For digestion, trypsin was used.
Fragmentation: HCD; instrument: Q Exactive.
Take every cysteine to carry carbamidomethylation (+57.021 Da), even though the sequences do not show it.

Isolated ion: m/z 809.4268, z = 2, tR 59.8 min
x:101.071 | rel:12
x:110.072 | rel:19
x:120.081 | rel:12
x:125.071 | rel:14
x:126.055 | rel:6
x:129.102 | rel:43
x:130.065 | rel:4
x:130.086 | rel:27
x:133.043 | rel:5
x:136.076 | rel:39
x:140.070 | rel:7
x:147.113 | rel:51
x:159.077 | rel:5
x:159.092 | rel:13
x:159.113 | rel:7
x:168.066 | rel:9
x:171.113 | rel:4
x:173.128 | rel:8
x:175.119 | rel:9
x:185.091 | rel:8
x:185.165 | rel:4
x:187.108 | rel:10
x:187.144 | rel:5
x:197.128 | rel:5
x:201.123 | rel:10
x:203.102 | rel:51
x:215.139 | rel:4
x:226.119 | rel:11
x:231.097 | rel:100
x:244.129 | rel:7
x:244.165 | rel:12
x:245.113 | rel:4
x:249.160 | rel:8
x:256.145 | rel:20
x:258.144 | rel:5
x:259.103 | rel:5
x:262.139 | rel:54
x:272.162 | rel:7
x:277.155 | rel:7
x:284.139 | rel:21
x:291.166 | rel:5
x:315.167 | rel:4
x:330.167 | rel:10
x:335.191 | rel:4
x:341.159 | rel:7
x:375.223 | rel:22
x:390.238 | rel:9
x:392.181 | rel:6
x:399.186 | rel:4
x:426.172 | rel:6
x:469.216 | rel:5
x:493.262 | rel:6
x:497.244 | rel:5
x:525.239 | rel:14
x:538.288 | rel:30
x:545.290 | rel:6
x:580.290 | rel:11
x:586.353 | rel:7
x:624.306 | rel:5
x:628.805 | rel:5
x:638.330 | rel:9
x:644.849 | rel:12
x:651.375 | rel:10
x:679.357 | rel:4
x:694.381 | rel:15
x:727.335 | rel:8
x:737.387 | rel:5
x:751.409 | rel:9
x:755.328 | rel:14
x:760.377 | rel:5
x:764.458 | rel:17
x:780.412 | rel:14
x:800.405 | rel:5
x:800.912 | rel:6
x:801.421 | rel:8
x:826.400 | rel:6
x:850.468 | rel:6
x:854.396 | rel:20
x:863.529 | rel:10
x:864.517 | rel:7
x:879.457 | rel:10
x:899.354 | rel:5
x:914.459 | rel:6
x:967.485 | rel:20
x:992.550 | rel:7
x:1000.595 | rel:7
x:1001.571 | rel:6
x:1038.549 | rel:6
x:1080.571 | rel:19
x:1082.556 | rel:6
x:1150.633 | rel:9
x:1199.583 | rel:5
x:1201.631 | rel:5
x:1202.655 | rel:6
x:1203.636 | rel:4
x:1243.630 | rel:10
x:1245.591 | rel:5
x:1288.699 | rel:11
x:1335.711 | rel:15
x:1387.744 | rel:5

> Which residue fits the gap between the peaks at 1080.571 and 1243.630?
The two peaks differ by 163.059; this matches tyrosine (Y), residue mass 163.063.

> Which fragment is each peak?
- 110.07: imm. H
- 129.10: y1-H2O
- 130.09: y1-NH3
- 136.08: imm. Y
- 147.11: y1
- 159.11: int(VS-CO)
- 187.11: int(VS)
- 203.10: a2
- 231.10: b2
- 244.13: y2-H2O
- 245.11: y2-NH3
- 249.16: int(IY-CO)
- 262.14: y2
- 277.16: int(IY)
- 330.17: b3
- 375.22: y3
- 390.24: int(LIY)
- 392.18: int(YLD)
- 399.19: b4-H2O
- 426.17: int(SSNH)
- 538.29: y4
- 644.85: y11^2
- 651.38: y5
- 694.38: y12^2
- 727.34: a7
- 755.33: b7
- 764.46: y6
- 800.91: prec-NH3^2
- 854.40: b8
- 863.53: y7
- 967.49: b9
- 1000.60: y8
- 1080.57: b10
- 1243.63: b11
- 1288.70: y11
- 1387.74: y12

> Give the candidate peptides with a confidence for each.
TEVSSNHVLIYLDK, probability 99%

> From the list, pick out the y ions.
y1, y2, y3, y4, y5, y6, y7, y8, y11 and y12.